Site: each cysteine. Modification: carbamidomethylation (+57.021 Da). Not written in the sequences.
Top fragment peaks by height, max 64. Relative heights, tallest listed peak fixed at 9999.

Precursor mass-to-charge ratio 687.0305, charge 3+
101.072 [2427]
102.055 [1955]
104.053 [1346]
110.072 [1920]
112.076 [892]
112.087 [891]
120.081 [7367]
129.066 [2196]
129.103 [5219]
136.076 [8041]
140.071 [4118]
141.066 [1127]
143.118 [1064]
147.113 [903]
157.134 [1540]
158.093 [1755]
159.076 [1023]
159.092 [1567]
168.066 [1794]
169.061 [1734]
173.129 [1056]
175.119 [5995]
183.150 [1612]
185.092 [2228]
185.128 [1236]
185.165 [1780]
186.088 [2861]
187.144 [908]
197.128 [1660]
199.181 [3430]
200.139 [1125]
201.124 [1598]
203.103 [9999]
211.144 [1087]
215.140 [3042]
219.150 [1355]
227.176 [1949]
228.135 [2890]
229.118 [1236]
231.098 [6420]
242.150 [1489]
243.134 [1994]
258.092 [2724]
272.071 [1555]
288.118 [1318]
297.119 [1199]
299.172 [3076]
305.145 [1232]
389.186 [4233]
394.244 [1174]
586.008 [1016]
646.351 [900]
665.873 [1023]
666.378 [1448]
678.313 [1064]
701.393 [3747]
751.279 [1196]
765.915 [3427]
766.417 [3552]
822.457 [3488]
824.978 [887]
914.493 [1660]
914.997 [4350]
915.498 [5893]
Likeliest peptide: TEGQLEAFLRPCIVNGVR (confidence 90%)
Mods: only the fixed ones; Calculated monoisotopic mass: 2058.0680 Da; Mass error: +0.8 ppm; Matched intensity: 45%; Bonds covered: 8 of 17; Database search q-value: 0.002; From protein: Uncharacterized protein (BOX15_Mlig031165g1, A0A267DNS2); Observed mass: 2058.070 Da
Peak assignments:
Q immonium 101.07
E immonium 102.06
R-NH3 immonium 112.09
F immonium 120.08
y1-NH3+ 158.09
y1+ 175.12
a2+ 203.10
b2+ 231.10
b3+ 288.12
internal GQL 299.17
y11++ 665.87
y11++ isotope 666.38
y12++ 701.39
y13++ 765.92
y13++ isotope 766.42
y14++ 822.46
y8+ 914.49
y16++ 915.00
y16++ isotope 915.50

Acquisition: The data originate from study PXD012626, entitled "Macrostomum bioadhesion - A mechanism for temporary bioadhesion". Source species: Macrostomum lignano. The sample: strain: DV1. The sample was digested using trypsin. MS2 spectra: HCD, acquired on Q Exactive.